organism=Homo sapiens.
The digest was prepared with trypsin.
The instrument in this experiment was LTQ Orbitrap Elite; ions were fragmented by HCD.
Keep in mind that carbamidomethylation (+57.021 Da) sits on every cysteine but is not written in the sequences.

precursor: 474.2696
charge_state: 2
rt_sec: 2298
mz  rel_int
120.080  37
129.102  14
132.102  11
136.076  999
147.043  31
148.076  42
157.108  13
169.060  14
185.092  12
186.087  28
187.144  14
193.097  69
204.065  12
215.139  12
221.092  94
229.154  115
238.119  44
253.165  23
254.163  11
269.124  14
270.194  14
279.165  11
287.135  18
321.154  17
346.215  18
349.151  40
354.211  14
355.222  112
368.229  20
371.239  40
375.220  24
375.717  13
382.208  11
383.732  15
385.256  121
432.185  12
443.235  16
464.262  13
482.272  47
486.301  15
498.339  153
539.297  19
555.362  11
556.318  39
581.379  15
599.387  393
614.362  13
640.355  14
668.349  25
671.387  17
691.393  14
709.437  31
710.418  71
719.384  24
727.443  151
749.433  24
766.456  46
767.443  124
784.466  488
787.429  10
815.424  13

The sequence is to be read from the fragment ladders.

A precursor at m/z 474.2696 with charge 2+ means a neutral mass of 946.525 Da.

y ladder as read from the C-terminus, with water plus a proton (19.018) as the base:
y1 132.102: +113.084 = L/I
y2 229.154: +97.052 = P
y3 385.256: +156.102 = R
y4 498.339: +113.083 = L/I
y5 599.387: +101.048 = T
y6 727.443: +128.056 = Q
y7 784.466: +57.023 = G
The gap from the last y ion to the whole peptide (MH+) is 163.07, which corresponds to Y

From the N-terminus, the b series, with one proton (1.007) as its origin:
b2 221.092: +220.085 = a gap (could be G + Y, in either order)
b3 349.151: +128.059 = Q
b(n) 719.384: +370.233 = a gap of unknown composition
Remaining mass between the last b ion and MH+ - H2O: 210.14 = a gap (could be L/I + P, in either order)

The peptide matched here is YGQTIRPI; its mass is calculated as 946.524 Da. Caveat: nothing in these steps tells L from I.

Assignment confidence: 99%
What each peak is: 136.08 [imm Y], 784.47 [y7+], 599.39 [y5+], 498.34 [y4+], 727.44 [y6+], 767.44 [y7-NH3+], 385.26 [y3+], 229.15 [y2+], 355.22 [y6-H2O++], 221.09 [b2+], 710.42 [y6-NH3+], 193.10 [a2+], 766.46 [y7-H2O+], 371.24 [int TIR], 349.15 [b3+], 709.44 [y6-H2O+], 186.09 [int GQ], 719.38 [b6+], 368.23 [y3-NH3+], 287.14 [int GQT], 321.15 [a3+], 581.38 [y5-H2O+], 383.73 [y7-H2O++], 270.19 [int IR], 187.14 [int TI-CO], 269.12 [int GQT-H2O], 432.19 [b4-H2O+], 215.14 [int TI], 132.10 [y1+], 254.16 [int RP]